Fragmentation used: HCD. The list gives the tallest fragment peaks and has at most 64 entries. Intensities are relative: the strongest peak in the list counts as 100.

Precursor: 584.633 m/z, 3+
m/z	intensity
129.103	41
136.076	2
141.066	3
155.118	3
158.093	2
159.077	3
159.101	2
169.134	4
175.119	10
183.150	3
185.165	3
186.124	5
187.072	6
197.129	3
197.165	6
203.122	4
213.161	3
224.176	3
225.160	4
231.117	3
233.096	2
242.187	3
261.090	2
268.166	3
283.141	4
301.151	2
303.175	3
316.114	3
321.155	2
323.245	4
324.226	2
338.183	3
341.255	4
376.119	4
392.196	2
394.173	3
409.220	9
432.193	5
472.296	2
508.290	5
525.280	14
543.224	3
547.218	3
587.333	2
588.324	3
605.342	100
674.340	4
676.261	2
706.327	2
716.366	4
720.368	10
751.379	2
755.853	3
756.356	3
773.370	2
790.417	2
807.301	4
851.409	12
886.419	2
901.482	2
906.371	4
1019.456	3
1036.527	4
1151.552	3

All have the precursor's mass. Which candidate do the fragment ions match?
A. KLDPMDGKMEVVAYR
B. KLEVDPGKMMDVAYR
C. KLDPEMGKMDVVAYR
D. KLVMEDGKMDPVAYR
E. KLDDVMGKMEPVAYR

D
Matching b and y ions: 6 for A, 6 for B, 6 for C, 17 for D and 8 for E.

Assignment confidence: 99%
What each peak is: 136.076 [imm Y], 158.093 [y_1-NH3], 169.134 [int(PV-CO)], 175.119 [y_1], 185.165 [int(LV-CO)], 186.124 [int(GK)], 197.129 [int(PV)], 203.122 [int(VM-CO)], 213.161 [int(LV)], 224.176 [b_2-H2O], 225.160 [b_2-NH3], 231.117 [int(VM)], 233.096 [int(ME-CO)], 242.187 [b_2], 261.090 [int(ME)], 268.166 [int(PVA)], 301.151 [int(DGK)], 303.175 [y_5++], 321.155 [y_2-NH3], 323.245 [b_3-H2O], 324.226 [b_3-NH3], 338.183 [y_2], 341.255 [b_3], 376.119 [int(MED)], 392.196 [y_3-NH3], 409.220 [y_3], 432.193 [int(DGKM)], 472.296 [b_4], 508.290 [y_4], 605.342 [y_5], 706.327 [y_12++], 716.366 [b_6], 720.368 [y_6], 755.853 [y_13++], 756.356 [b_7-NH3], 851.409 [y_7], 901.482 [b_8], 1036.527 [y_9], 1151.552 [y_10]